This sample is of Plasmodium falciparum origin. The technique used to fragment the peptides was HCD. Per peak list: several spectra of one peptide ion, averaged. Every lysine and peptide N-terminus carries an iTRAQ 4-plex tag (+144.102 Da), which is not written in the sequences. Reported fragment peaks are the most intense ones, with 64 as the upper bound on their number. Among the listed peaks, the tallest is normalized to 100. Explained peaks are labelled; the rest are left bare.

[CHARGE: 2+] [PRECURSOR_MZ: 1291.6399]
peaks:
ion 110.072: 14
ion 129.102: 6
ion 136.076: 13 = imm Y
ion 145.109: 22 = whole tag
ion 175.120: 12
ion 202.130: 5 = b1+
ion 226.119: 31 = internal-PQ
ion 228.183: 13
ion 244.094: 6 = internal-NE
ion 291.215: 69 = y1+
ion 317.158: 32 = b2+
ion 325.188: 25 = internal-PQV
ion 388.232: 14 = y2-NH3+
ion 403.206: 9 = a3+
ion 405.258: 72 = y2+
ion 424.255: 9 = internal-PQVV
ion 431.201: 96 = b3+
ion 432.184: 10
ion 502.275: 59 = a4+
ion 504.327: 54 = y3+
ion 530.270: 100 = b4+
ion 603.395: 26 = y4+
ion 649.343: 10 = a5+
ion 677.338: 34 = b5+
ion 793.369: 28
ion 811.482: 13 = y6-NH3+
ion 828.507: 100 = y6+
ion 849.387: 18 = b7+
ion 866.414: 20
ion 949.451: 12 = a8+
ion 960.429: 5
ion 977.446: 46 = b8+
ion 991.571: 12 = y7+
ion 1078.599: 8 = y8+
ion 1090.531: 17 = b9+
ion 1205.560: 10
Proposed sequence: GDNVFDGQINGNESYPQVVNK [high]
PTMs: only the fixed ones; Chemical formula: C106[13C]6H172N30[15N]2O38; Intensity explained: 89%; Cleavages seen: 15 of 20; Stretches of unproven order: D6-G7, N10-E13, P16-Q17